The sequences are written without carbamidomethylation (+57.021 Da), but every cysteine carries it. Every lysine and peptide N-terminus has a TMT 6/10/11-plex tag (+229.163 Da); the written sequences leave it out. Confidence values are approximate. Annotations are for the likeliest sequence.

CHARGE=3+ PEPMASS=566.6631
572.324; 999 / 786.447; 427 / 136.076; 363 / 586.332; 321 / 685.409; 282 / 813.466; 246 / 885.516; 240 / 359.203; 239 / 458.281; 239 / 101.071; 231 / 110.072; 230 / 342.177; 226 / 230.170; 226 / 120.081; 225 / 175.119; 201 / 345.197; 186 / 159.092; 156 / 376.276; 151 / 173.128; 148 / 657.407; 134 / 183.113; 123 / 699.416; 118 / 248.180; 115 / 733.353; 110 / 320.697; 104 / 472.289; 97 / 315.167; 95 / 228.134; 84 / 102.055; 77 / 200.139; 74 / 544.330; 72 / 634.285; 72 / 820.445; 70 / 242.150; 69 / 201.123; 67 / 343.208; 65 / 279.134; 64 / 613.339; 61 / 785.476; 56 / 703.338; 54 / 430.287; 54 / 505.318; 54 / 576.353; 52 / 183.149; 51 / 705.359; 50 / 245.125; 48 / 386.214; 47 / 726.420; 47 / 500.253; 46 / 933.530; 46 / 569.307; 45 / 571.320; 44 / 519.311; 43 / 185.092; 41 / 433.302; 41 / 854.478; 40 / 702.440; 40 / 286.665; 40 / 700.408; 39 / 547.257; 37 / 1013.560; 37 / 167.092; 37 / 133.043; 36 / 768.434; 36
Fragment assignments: 101.071 is Imm-Q, 173.128 is internal-SI-CO, 175.119 is y1, 183.113 is internal-SI-H2O, 185.092 is internal-PS, 201.123 is internal-SI, 228.134 is y4-NH3^2+, 230.170 is intact tag, 242.150 is internal-LQ, 245.125 is y2-NH3, 315.167 is internal-QVS, 342.177 is y3-NH3, 345.197 is b1, 359.203 is y3, 430.287 is a2, 458.281 is b2, 472.289 is y4, 544.330 is a3, 569.307 is y5-NH3, 572.324 is b3, 586.332 is y5, 685.409 is b4, 699.416 is y6, 768.434 is y7-H2O, 785.476 is a5, 786.447 is y7, 813.466 is b5, 885.516 is y8
Matches:
1. DLNLQVSINLPSR, probability 99%
Modifications: only the fixed ones
Molecular formula: C71[13C]4H129N20[15N]O23
Backbone bonds with an ion: 11 of 12
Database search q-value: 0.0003
From protein: Complement C3 (C3, A0A8C0NYP3)
Organism: Canis lupus
Observed mass: 1696.967 Da

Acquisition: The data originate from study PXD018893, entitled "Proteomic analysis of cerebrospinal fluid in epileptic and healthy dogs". Taxonomy: Canis lupus familiaris. Enzyme: trypsin. Acquisition was done on Q Exactive Plus.